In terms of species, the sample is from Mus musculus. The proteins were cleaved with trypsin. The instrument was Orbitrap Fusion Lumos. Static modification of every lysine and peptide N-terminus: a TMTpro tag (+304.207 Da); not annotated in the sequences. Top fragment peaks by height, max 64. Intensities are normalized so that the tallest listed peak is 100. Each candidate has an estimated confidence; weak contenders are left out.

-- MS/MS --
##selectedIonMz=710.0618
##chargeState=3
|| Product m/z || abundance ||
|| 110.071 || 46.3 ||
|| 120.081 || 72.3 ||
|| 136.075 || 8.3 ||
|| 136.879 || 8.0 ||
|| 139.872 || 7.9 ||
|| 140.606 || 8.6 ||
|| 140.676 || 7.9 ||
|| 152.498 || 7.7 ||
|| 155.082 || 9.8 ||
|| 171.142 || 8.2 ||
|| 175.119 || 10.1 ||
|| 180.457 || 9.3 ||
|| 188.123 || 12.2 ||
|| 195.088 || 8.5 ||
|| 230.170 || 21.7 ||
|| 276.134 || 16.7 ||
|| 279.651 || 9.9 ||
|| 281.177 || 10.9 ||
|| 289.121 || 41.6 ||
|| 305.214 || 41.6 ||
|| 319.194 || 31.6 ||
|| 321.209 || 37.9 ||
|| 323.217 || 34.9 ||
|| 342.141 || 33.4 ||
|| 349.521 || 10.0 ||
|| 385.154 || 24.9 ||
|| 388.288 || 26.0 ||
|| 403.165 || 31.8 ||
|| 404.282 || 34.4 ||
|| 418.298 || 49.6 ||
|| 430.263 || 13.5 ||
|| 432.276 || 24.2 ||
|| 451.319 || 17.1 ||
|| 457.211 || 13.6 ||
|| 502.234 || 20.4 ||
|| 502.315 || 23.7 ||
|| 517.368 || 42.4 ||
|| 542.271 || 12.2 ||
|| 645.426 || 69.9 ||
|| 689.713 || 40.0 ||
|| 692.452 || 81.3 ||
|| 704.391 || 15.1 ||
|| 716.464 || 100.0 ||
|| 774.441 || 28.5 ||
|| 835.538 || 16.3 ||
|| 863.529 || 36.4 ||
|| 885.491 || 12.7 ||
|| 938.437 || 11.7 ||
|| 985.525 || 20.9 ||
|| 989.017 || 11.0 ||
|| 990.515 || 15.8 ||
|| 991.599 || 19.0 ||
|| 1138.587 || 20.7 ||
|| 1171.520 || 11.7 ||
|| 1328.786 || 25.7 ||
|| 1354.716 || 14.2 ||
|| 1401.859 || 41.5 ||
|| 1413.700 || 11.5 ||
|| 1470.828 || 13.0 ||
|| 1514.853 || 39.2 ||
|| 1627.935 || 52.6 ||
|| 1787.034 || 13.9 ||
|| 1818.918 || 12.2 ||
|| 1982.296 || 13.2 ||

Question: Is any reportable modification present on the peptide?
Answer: No, nothing to report.

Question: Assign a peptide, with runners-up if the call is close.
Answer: LVQAFQFTDKHGE - very strong, 99%

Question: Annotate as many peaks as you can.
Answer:
b4 716.464
F immonium 120.081
b3 645.426
b1 418.298
H immonium 110.071
b2 517.368
intact tag 305.214
b5 863.529
y3 342.141
y4 774.441
b6 991.599
a5 835.538
y6 990.515
p-NH3(3+) 704.391
b9 1354.716
b10 1787.034

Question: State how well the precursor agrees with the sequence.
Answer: Taking 710.0609 as the calculated m/z, the error equals +1.2 ppm.

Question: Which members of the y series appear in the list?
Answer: y3, y4 and y6.

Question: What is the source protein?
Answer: Peroxiredoxin-1 (Prdx1, P35700), residues 159 to 171.